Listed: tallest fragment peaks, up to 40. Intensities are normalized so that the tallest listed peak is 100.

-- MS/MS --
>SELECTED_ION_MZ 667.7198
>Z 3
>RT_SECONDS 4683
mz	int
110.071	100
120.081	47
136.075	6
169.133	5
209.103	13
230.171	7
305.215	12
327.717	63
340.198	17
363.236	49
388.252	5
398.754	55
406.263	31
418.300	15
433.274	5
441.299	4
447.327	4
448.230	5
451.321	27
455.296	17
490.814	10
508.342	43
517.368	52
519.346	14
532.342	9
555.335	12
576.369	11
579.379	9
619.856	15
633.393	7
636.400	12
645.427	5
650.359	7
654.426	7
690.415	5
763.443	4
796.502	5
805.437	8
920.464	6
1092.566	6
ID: (tmtpro)-LVHAALAEELGGPVHAL
Chance of being right: 0.99
Modifications: a TMTpro tag on the N-terminus
Formula: C85[13C]7H150N22[15N]2O25
Precursor mass error: -0.2 ppm
Bonds covered: 11 of 16
Taxon: Homo sapiens
Cleavage: one end was not made by the enzyme
Order not shown by the fragments: G11-V14, H15-L17
Peak assignments: 340.198 -> y(3); 650.359 -> y(7); 763.443 -> y(8); 1092.566 -> y(11); 418.300 -> b(1); 517.368 -> b(2); 654.426 -> b(3); 327.717 -> b(3)^2; 363.236 -> b(4)^2; 796.502 -> b(5); 398.754 -> b(5)^2; 455.296 -> b(6)^2; 490.814 -> b(7)^2; 555.335 -> b(8)^2; 619.856 -> b(9)^2; 209.103 -> int HA; 110.071 -> H immonium; 305.215 -> intact tag

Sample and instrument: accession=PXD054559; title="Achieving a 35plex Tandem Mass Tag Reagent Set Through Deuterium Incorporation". Sample source (organism): Homo sapiens. The sample: material: cells. For digestion, trypsin was used. Fragmentation = HCD.